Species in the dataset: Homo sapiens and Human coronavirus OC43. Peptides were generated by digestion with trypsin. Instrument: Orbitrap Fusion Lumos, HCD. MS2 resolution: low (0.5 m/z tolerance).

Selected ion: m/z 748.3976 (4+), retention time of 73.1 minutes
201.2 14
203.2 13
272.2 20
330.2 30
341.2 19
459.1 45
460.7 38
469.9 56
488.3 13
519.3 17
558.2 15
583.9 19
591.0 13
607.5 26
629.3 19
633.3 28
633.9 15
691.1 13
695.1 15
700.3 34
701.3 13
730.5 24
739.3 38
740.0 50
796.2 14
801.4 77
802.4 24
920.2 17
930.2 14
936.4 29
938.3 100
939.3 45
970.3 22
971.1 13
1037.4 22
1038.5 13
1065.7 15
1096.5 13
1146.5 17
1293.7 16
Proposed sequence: LLFEVTSANVVKDPPSKYVTNLSSTPSP - 90%
Chemical formula: C135H216N32O44
Calculated monoisotopic mass: 2989.5648 Da
Precursor error: -1.2 ppm
Explained intensity: 13%
Protein's organism: Homo sapiens
Assigned peaks:
* 739.3 = y14++
* 730.5 = y14-H2O++ or b20+++
* 1293.7 = y12+
* 1065.7 = y20++
* 930.2 = b26+++
* 488.3 = y5+
* 203.2 = y2+